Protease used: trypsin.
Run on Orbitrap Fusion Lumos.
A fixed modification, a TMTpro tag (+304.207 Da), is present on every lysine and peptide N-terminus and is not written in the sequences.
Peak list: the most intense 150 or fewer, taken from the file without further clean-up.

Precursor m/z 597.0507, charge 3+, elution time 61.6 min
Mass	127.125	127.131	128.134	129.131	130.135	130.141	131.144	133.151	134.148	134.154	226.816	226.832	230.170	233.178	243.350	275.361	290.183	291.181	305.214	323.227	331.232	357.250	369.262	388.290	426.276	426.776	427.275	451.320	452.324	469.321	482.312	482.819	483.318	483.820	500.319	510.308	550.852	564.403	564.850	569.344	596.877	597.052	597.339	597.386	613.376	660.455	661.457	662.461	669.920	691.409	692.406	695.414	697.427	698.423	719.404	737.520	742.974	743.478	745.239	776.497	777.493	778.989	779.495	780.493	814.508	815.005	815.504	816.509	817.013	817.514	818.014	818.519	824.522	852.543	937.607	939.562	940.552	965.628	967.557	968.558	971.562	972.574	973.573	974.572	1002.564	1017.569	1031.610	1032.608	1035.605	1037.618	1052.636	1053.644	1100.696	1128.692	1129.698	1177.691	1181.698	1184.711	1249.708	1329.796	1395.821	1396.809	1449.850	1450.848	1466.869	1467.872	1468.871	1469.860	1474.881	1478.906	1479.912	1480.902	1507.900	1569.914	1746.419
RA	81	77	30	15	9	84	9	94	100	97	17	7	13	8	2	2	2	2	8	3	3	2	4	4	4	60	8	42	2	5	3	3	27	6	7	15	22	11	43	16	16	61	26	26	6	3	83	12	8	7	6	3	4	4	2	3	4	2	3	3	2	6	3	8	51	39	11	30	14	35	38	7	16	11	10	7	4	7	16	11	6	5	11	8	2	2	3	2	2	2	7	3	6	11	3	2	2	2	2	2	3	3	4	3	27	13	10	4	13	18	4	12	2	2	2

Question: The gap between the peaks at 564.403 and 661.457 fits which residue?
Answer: A difference of 97.054 is observed; it matches proline (P), residue mass 97.053.

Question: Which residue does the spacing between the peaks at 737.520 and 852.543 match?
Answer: The match is aspartate (D): gap 115.023, residue mass 115.027.

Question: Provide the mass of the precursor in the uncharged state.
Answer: The calculation (m/z − 1.00728) × 3 returns 1788.130 Da.

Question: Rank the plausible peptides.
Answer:
* KDLYPIK [0.99]

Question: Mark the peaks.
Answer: reporter ion (127.13), reporter ion (127.13), reporter ion (128.13), reporter ion (129.13), reporter ion (130.14), reporter ion (130.14), reporter ion (131.14), reporter ion (133.15), reporter ion (134.15), reporter ion (134.15), intact tag (305.21), y3^2+ (331.23), b1^2+ (369.26), b2^2+ (426.78), b2^2+ 13C (427.28), y1 (451.32), y1 13C (452.32), b3^2+ (483.32), b3^2+ 13C (483.82), y2 (564.40), b4^2+ (564.85), precursor^3+ (597.05), precursor^3+ 13C (597.39), b5^2+ (613.38), y3 (661.46), y3 13C (662.46), b6^2+ (669.92), b1 (737.52), y4 (824.52), b2 (852.54), y5 (937.61), b3 (965.63), y6-NH3 (1035.61), y6 (1052.64), y6 13C (1053.64), a4 (1100.70), b4 (1128.69), b4 13C (1129.70)

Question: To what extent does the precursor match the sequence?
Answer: m/z calculated: 597.0516. Resulting error: -1.6 ppm.

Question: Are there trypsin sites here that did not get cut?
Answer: 1, on the C-terminal side of K1.

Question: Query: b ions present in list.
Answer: b1, b2, b3, b4, b5 and b6.

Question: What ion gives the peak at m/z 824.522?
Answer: The signal at m/z 824.522 is annotated y4: the last 4 residues (YPIK), charge 1+.